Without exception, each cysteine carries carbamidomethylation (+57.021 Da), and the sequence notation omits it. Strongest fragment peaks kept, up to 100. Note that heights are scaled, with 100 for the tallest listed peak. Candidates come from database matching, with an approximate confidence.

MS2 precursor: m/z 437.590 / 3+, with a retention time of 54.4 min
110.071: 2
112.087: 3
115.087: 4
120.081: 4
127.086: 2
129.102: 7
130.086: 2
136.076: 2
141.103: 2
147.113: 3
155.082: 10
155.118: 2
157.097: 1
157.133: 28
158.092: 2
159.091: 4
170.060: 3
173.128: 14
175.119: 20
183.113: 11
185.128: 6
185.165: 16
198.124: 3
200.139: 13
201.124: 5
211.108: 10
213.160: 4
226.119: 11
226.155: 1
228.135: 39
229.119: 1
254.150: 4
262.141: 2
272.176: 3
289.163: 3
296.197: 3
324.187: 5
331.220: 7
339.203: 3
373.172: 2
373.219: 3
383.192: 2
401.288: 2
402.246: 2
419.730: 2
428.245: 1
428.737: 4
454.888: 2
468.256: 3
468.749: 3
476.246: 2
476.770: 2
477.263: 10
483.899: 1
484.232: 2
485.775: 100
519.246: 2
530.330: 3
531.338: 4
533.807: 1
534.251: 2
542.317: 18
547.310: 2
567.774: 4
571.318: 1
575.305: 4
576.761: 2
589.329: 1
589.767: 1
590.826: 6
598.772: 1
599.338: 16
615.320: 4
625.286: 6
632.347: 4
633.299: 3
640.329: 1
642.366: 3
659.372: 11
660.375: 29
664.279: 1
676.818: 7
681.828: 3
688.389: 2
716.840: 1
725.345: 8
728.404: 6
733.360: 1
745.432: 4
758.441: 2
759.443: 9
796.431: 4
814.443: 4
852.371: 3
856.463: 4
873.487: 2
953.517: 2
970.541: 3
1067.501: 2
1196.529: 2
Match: LNIPQLTAERR, probability 0.99
Formula: C56H99N19O17; Monoisotopic mass: 1309.7466 Da; Explained intensity: 51%; Protein: Ribosome-recycling factor (frr, A0A857DIN4); Position in protein: 100-110; Order taken from the database: T7-E9
Annotated peaks: 112.087 imm R-NH3; 158.092 y(1)-NH3+; 175.119 y(1)+; 198.124 int(PQ-CO); 200.139 a(2)+; 211.108 b(2)-NH3+; 226.119 int(PQ); 228.135 b(2)+; 324.187 y(8)+++; 331.220 y(2)+; 339.203 int(IPQ); 373.219 y(6)++; 428.245 y(7)-H2O++; 428.737 y(7)-NH3++; 476.770 y(8)-H2O++; 477.263 y(8)-NH3++; 485.775 y(8)++; 533.807 y(9)-NH3++; 542.317 y(9)++; 590.826 y(10)-NH3++; 599.338 y(10)++; 615.320 y(5)-NH3+; 632.347 y(5)+; 640.329 int(PQLTAE); 728.404 y(6)-NH3+; 745.432 y(6)+; 856.463 y(7)-NH3+; 873.487 y(7)+; 953.517 y(8)-NH3+; 970.541 y(8)+

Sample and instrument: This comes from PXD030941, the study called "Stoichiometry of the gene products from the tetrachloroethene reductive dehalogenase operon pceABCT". The material is from Dehalobacter restrictus. Protein digestion was performed with trypsin. Spectra from Orbitrap Exploris 480, fragmentation method HCD.